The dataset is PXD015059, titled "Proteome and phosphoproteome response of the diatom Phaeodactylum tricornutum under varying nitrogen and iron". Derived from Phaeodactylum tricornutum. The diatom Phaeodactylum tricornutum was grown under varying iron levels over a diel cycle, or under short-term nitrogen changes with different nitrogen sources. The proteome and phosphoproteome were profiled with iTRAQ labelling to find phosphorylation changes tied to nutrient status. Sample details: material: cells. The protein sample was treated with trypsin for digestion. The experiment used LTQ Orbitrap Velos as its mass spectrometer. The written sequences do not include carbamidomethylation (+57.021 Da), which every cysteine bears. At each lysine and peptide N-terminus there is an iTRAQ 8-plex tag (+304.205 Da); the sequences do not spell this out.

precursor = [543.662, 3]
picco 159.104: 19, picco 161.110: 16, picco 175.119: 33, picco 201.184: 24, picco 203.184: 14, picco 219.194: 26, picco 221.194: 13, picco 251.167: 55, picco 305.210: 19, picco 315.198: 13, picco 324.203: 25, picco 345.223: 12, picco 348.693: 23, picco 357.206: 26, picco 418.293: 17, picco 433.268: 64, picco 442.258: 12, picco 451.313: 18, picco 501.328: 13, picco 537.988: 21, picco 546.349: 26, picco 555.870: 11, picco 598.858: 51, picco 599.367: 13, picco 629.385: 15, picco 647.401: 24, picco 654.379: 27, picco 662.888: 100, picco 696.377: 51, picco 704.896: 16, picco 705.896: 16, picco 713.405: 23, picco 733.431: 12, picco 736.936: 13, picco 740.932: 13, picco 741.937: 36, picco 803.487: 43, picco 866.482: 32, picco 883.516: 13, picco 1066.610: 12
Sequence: QITVGLPDRLGR, probability 0.99
Modified residues: only the fixed ones
Calculated mass: 1627.9676 Da
Protein match: ATP-dependent zinc metalloprotease FtsH (ftsH, A0A6B9XNC3)
Residues: 344-355
Species: Phaeodactylum tricornutum
Neutral mass: 1627.964 Da
Assignments: 175.119 y(1) | 345.223 y(3) | 501.328 y(4) | 251.167 y(4)^2 | 713.405 y(6) | 357.206 y(6)^2 | 883.516 y(8) | 442.258 y(8)^2 | 598.858 y(11)^2 | 433.268 b(1) | 546.349 b(2) | 647.401 b(3) | 803.487 b(5) | 696.377 y(6)-NH3 | 348.693 y(6)-NH3^2 | 866.482 y(8)-NH3 | 1066.610 y(10)-NH3 | 629.385 b(3)-H2O | 537.988 p-NH3^3 | 305.210 whole tag